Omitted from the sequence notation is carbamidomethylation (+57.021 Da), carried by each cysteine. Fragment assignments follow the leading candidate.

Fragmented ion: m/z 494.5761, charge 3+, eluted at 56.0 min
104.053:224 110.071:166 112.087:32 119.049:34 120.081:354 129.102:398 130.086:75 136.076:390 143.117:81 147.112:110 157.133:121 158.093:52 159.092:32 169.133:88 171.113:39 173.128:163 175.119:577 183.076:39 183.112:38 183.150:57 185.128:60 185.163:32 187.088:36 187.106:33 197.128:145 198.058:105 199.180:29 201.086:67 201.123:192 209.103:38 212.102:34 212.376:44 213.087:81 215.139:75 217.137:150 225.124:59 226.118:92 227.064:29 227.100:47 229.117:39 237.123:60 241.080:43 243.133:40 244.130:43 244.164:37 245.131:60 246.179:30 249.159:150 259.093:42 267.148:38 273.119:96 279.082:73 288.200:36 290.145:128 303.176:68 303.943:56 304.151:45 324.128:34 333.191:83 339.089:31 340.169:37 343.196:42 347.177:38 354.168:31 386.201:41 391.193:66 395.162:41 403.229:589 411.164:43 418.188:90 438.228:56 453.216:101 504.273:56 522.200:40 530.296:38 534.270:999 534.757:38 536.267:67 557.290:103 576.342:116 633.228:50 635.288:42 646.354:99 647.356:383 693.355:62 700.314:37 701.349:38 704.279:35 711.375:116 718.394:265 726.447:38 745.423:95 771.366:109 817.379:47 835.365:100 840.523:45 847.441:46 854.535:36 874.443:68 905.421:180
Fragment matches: 104.05: immonium M, 112.09: immonium R-NH3, 158.09: y1-NH3, 175.12: y1, 273.12: y2-NH3, 279.08: b2, 290.15: y2, 386.20: y3-NH3, 403.23: y3, 418.19: b7(2+), 522.20: b4, 534.27: y4, 635.29: b5, 647.36: y5, 718.39: y6, 771.37: b7-CH4SO, 835.37: b7, 847.44: y7
ID: MM[+15.9949]KDLEALMLDR
How sure: about even
Alternatives: M[+15.9949]MKDLEALMLDR, about even
Protein: Phosphoglucomutase-1 (Pgm1, Q9D0F9); Position in protein: 441-452; Taxon: Mus musculus; Neutral mass: 1480.706 Da

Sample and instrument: The sample analysed here came from Mus musculus. Proteins were proteolysed with trypsin. The instrument was Q Exactive HF, and the fragmentation method was HCD.